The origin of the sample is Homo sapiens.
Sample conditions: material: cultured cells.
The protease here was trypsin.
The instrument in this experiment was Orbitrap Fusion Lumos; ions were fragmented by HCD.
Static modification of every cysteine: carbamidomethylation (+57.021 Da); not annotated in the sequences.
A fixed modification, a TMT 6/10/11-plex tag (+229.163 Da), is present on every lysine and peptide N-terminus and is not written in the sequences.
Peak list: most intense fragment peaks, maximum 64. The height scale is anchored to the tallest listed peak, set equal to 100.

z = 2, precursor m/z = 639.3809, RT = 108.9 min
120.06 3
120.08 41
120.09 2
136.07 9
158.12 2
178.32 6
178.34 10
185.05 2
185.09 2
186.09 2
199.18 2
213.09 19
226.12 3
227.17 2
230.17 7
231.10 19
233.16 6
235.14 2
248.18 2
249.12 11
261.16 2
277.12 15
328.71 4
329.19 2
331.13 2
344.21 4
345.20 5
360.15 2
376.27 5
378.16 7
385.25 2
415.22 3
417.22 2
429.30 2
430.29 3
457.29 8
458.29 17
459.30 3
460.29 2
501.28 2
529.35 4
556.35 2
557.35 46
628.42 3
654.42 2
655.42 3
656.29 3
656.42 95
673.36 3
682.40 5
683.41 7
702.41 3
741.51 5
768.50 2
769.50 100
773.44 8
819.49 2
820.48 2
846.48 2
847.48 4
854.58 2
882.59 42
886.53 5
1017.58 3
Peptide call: DLVVLLFET
Certainty: 99%
Not ruled out: none close
PTMs: only the fixed ones
Bonds covered: 7 of 8
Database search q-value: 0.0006
Observed mass: 1276.747 Da
Order not shown by the fragments: F7-E8
Interpreted peaks:
* 120.06 = y1
* 120.08 = immonium F
* 199.18 = int(LL-CO)
* 227.17 = int(LL)
* 230.17 = intact tag
* 231.10 = y2-H2O
* 233.16 = int(LF-CO)
* 249.12 = int(FE-CO)
* 261.16 = int(LF)
* 277.12 = int(FE)
* 345.20 = b1
* 378.16 = y3-H2O
* 430.29 = a2
* 458.29 = b2
* 529.35 = a3
* 557.35 = b3
* 628.42 = a4
* 656.42 = b4
* 741.51 = a5
* 769.50 = b5
* 820.48 = y7
* 882.59 = b6